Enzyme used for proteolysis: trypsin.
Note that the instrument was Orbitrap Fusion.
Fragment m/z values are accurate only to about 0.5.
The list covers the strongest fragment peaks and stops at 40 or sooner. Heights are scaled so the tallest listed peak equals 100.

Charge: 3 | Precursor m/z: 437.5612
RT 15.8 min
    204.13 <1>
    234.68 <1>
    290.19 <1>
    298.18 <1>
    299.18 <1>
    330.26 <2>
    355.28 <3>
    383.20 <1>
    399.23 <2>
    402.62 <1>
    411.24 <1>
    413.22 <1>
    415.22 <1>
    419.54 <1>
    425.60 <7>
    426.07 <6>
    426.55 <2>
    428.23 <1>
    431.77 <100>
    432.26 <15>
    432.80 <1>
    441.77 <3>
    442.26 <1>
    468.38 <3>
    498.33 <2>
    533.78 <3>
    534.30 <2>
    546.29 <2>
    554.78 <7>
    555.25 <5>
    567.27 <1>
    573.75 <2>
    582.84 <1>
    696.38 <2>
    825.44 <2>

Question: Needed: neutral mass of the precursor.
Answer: Neutral mass: 1309.662 Da; formula: (m/z − 1.00728) × 3.

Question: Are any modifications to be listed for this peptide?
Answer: No modifications to list.

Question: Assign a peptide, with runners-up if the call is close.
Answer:
1. EGELREEIAHK (prob. 99%)

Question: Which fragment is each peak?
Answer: {"355.28": "y3", "431.77": "prec-H2O+++", "441.77": "y7++", "468.38": "y4", "696.38": "b6-H2O", "825.44": "b7-H2O"}